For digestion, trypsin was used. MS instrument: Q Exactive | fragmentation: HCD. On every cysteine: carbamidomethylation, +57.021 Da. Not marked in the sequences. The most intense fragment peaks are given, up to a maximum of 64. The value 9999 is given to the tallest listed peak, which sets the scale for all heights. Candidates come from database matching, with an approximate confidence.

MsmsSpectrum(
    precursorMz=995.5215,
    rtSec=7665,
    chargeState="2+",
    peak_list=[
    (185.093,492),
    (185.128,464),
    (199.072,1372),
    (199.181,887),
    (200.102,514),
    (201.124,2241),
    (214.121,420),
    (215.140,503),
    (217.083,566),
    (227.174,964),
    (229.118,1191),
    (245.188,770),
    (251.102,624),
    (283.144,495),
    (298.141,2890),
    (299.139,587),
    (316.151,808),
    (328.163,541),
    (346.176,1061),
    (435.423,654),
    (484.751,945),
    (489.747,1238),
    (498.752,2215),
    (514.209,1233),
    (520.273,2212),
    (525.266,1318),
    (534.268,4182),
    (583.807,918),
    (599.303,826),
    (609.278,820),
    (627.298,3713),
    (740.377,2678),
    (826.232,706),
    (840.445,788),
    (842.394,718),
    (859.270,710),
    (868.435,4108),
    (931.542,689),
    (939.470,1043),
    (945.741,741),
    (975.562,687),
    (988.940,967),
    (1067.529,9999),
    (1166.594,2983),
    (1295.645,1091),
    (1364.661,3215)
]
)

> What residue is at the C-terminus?
Leucine or isoleucine, symbol L/I.

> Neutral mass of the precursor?
Taking the proton mass 1.00728 off the m/z and then multiplying by 2 gives 1989.028 Da.

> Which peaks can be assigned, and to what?
y2 +IL (245.188) | b5 (514.209) | b6 +L (627.298) | b7 +L (740.377) | b9 +GA (868.435) | b10 +A (939.470) | b11(2+) +G (498.752) | b12 +A (1067.529) | b12(2+) (534.268) | b13 +V (1166.594) | b13(2+) (583.807) | b14 +E (1295.645) | y2-H2O (227.174) | b6-H2O (609.278) | b11-H2O(2+) (489.747) | b12-H2O(2+) (525.266) | b15-H2O (1364.661) | a9 (840.445) | int(ES-H2O) (199.072) | int(GAA) (200.102) | int(SI) (201.124) | int(ES) (217.083) | int(VE) (229.118) | int(YS) (251.102) | int(VES-H2O) (298.141) | int(VES) (316.151)

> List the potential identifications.
  SMTGHLLGAAGAVESIYSIL (99%)

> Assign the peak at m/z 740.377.
The peak at m/z 740.377 is the ion b7, which here means the first 7 residues (SMTGHLL), charge 1+.